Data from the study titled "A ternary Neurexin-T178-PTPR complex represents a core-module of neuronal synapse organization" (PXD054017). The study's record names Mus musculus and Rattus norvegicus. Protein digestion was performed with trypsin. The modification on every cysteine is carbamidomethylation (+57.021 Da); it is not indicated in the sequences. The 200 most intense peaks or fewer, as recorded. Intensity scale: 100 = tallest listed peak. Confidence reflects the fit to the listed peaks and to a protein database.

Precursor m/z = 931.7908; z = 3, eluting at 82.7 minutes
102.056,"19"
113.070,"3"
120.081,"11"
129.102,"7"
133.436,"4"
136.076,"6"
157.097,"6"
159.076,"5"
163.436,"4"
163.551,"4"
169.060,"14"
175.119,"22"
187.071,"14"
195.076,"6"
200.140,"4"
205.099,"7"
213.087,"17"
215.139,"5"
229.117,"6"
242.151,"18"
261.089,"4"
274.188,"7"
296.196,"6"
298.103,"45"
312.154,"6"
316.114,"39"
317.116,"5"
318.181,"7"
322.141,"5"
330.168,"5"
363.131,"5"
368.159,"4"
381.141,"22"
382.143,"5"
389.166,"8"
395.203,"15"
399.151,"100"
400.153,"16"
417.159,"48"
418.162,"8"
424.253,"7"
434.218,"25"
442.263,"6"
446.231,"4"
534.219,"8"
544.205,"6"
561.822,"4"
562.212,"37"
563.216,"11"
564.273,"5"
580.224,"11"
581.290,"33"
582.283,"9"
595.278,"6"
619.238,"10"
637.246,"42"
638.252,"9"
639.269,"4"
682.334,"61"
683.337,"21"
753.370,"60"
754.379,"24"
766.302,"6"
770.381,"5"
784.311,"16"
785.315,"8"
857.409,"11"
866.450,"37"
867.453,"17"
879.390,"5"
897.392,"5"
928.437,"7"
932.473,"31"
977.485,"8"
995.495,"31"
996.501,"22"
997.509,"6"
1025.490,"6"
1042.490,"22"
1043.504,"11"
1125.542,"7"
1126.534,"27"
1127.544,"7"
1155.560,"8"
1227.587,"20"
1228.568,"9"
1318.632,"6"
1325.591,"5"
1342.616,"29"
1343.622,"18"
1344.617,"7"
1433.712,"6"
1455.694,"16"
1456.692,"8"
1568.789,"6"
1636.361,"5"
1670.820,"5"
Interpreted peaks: imm. E at 102.056; imm. F at 120.081; imm. Y at 136.076; a2 at 159.076; b2-H2O at 169.060; y1 at 175.119; b2 at 187.071; internal GF at 205.099; internal TL at 215.139; internal LD at 229.117; internal IQ at 242.151; internal ME at 261.089; y2 at 274.188; b3-H2O at 298.103; internal LDT-H2O at 312.154; b3 at 316.114; b3 isotope at 317.116; internal GFI at 318.181; internal TYG at 322.141; internal LDT at 330.168; internal YGF at 368.159; a4 at 389.166; b4-H2O at 399.151; b4-H2O isotope at 400.153; b4 at 417.159; b4 isotope at 418.162; y3 at 434.218; internal IQVT at 442.263; b5-H2O at 562.212; b5-H2O isotope at 563.216; b5 at 580.224; y4 at 581.290; b6-H2O at 619.238; b6 at 637.246; b6 isotope at 638.252; y5 at 682.334; y5 isotope at 683.337; y6 at 753.370; y6 isotope at 754.379; b7-H2O at 766.302; b7 at 784.311; b7 isotope at 785.315; y7 at 866.450; y7 isotope at 867.453; b8-H2O at 879.390; b8 at 897.392; y8-H2O at 977.485; y8 at 995.495; y8 isotope at 996.501; y8 2nd isotope at 997.509; y9 at 1126.534; y9 isotope at 1127.544; y10 at 1227.587; y11-NH3 at 1325.591; y11 at 1342.616; y11 isotope at 1343.622; y11 2nd isotope at 1344.617; b13-H2O at 1433.712; y12 at 1455.694; y12 isotope at 1456.692; y13 at 1568.789
Match: [+27.9949]-GTETYGFIQVTLLDTMELATFCVR (90%)
Mods: formylation on the N-terminus
Mass error: +3.7 ppm
Explained intensity: 79%
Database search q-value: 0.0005
Observed mass: 2792.351 Da
Order taken from the database: G1-T2, Q9-T11